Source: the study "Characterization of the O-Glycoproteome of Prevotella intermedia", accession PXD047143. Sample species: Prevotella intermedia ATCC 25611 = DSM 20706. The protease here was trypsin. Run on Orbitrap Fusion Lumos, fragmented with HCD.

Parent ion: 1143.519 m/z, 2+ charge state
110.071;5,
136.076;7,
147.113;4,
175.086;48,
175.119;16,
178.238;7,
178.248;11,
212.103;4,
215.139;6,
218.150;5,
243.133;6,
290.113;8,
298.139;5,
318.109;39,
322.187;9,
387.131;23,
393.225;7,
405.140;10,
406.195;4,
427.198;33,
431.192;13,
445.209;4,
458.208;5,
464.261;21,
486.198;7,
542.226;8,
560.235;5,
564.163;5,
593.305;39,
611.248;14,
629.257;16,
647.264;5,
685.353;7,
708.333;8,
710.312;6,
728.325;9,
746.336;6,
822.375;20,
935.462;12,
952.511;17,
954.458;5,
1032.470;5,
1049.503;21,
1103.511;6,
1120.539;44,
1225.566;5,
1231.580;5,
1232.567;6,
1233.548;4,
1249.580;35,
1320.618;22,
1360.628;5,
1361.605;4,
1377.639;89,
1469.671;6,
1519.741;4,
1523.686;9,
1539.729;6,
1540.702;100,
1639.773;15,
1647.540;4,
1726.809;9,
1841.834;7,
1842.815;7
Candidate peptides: {"ELW[Oxidation]DSVYGAEANINDEAAFR": "probable"}
Chemical formula: C100H144N26O36 | Theoretical neutral mass: 2285.0237 Da | Intensity explained: 77% | Observed mass: 2285.023 Da
Ion assignments: 175.119 y1, 322.187 y2, 393.225 y3, 464.261 y4, 593.305 y5, 708.333 y6, 822.375 y7, 935.462 y8, 1049.503 y9, 1120.539 y10, 1249.580 y11, 1320.618 y12, 1377.639 y13, 1540.702 y14, 1639.773 y15, 1726.809 y16, 1841.834 y17, 243.133 b2, 445.209 b3, 560.235 b4, 647.264 b5, 746.336 b6, 1032.470 y9-NH3, 1103.511 y10-NH3, 1231.580 y11-H2O, 1523.686 y14-NH3, 427.198 b3-H2O, 542.226 b4-H2O, 629.257 b5-H2O, 728.325 b6-H2O, 215.139 a2, 290.113 internal-W[Oxidation]D-CO, 318.109 internal-W[Oxidation]D, 387.131 internal-W[Oxidation]DS-H2O, 405.140 internal-W[Oxidation]DS, 431.192 internal-LW[Oxidation]D, 136.076 immonium Y